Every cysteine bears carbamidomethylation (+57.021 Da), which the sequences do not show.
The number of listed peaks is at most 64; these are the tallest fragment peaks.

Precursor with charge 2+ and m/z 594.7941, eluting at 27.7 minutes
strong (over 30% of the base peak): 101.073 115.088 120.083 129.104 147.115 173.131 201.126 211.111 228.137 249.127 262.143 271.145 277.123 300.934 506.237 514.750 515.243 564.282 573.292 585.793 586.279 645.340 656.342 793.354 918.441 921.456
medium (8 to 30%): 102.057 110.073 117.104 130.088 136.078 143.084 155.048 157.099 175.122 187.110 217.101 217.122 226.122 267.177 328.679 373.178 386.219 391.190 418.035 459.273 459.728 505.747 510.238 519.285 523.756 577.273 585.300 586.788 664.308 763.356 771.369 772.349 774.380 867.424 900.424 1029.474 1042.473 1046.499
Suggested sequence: [Carbamyl]-VQFDHKEDK - high
Mods: carbamylation on the N-terminus
Formula: C51H77N15O18
Calculated mass: 1187.5571 Da
Mass error: +13.9 ppm
Bond coverage: 8 of 8
Protein match: Flavocytochrome c (RAK27_07835, A0AAW9K2B2)
Measured neutral mass: 1187.574 Da
Assignments: 147.115 y(1), 262.143 y(2), 391.190 y(3), 519.285 y(4), 656.342 y(5), 328.679 y(5) 2+, 771.369 y(6), 918.441 y(7), 459.728 y(7) 2+, 1046.499 y(8), 523.756 y(8) 2+, 143.084 b(1), 271.145 b(2), 1042.473 b(8), 129.104 y(1)-H2O, 130.088 y(1)-NH3, 373.178 y(3)-H2O, 900.424 y(7)-H2O, 1029.474 y(8)-NH3, 514.750 y(8)-H2O 2+, 515.243 y(8)-NH3 2+, 115.088 a(1), 585.793 p-H2O 2+, 586.279 p-NH3 2+, 510.238 internal-DHKE, 101.073 imm(Q), 102.057 imm(E), 110.073 imm(H), 120.083 imm(F)

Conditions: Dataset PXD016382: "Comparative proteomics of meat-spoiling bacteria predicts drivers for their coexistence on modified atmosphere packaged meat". Sample conditions: material: bacterial cells; medium: meat simulation medium; time: exponential growth phase. The protease used was trypsin. Mass spectrometer: Q Exactive HF-X. Fragmentation method: HCD.